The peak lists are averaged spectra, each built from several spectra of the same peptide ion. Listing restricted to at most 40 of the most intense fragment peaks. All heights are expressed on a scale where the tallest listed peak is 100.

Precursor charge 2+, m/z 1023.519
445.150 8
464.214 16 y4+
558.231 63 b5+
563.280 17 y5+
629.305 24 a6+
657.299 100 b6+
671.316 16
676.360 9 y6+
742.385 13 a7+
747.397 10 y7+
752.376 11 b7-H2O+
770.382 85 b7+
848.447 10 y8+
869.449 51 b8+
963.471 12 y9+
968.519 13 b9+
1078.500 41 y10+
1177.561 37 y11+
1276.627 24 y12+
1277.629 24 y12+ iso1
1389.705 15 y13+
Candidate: DLVDDVIVVDDTAIVDAMK
Certainty: secure
Next best: none
Modifications: none; Cleavages seen: 11 of 18; Order taken from the database: D1-D5, D16-K19

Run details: The sample is from Zea mays. The experiment used CID for fragmentation.